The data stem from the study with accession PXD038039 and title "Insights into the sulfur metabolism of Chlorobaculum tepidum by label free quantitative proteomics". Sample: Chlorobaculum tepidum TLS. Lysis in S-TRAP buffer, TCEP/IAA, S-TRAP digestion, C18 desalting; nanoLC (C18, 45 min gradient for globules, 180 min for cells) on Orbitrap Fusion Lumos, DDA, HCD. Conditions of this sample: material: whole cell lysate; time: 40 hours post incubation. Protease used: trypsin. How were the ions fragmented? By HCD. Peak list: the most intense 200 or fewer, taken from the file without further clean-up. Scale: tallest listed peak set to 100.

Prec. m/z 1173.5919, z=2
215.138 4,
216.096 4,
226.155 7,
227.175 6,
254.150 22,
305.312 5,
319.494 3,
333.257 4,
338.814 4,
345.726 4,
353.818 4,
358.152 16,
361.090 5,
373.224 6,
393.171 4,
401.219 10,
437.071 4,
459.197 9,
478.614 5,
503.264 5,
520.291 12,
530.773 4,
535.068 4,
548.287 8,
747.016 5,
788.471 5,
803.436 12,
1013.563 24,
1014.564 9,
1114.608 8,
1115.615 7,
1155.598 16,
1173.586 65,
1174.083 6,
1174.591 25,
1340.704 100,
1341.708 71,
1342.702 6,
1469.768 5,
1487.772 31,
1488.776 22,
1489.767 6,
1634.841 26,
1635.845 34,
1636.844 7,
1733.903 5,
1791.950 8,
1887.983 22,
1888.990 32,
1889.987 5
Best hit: NGWTPGVFFPETPEEVASLLR - very likely
Cleavages seen: 8 of 20; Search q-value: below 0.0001
Matched peaks:
- 227.175: int(LL)
- 254.150: int(PGV)
- 358.152: b3
- 401.219: int(PGVF)
- 459.197: b4
- 548.287: int(PGVFF)
- 1013.563: y9
- 1014.564: y9 M+1
- 1114.608: y10
- 1115.615: y10 M+1
- 1173.586: precursor^2+
- 1174.083: precursor^2+ M+1
- 1340.704: y12
- 1341.708: y12 M+1
- 1342.702: y12 M+2
- 1469.768: y13-H2O
- 1487.772: y13
- 1488.776: y13 M+1
- 1489.767: y13 M+2
- 1634.841: y14
- 1635.845: y14 M+1
- 1636.844: y14 M+2
- 1733.903: y15
- 1887.983: y17
- 1888.990: y17 M+1
- 1889.987: y17 M+2